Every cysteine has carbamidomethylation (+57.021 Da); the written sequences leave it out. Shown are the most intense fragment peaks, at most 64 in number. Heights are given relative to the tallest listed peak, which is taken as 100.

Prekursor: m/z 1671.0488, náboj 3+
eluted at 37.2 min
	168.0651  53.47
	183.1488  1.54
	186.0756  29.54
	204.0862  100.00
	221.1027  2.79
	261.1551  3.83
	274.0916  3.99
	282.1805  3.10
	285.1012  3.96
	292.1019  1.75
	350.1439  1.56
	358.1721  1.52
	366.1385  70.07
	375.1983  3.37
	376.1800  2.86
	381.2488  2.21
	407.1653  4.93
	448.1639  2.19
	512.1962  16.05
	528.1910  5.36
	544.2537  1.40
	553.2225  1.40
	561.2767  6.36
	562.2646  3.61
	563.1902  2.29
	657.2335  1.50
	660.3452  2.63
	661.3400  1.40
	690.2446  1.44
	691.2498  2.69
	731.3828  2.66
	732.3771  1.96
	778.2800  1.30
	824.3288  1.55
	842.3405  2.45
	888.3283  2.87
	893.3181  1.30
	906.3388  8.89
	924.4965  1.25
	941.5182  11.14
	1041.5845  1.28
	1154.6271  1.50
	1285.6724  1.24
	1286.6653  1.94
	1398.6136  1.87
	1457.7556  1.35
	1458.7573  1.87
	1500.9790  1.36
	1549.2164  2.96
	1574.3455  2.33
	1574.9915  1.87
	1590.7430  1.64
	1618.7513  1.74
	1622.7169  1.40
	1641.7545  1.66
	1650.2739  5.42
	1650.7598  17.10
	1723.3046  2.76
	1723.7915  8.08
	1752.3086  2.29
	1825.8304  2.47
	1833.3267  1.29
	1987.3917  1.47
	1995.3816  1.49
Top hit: not identified
Precursor neutral mass: 5010.125 Da

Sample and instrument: Proteins were cut into peptides with trypsin. The peptide ions were fragmented by HCD.